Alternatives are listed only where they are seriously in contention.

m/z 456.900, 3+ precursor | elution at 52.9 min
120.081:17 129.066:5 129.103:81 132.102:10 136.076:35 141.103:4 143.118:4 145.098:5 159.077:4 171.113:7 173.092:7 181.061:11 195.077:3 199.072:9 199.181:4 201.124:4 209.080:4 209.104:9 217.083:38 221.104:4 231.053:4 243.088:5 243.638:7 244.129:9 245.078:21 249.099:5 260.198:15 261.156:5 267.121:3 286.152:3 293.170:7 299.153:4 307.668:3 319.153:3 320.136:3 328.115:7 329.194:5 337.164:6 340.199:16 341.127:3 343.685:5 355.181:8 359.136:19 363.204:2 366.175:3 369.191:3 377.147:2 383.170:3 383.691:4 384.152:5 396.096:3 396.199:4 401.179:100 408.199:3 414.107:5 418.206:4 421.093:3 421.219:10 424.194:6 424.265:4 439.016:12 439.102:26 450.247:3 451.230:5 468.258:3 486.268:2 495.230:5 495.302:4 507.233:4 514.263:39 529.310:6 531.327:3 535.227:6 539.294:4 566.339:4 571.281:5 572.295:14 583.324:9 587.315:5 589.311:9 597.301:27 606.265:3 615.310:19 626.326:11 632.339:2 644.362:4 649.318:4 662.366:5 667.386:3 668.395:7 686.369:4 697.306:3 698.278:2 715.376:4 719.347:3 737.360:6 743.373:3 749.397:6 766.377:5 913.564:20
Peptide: REDITQSAQHAL (99%)
Modified residues: none
Molecular formula: C56H93N19O21
Monoisotopic mass: 1367.6793 Da
Backbone bonds with an ion: 9 of 11
Protein's organism: Homo sapiens
Observed mass: 1367.678 Da
Interpreted peaks:
y1	132.102
b2	286.152
b5-H2O(2+)	299.153
int AQH	337.164
y3	340.199
b3-H2O	383.170
b3-NH3	384.152
b3	401.179
int AQHA	408.199
int SAQH	424.194
y4-H2O	450.247
y4	468.258
a4	486.268
b4	514.263
y5	539.294
a5	587.315
b5-H2O	597.301
b5	615.310
y6	626.326
a6	715.376
y7-NH3	737.360
b6	743.373

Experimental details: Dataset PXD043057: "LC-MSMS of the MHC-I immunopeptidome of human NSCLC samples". Derived from Homo sapiens. The workflow contained no protease digestion step. Acquisition was done on orbitrap.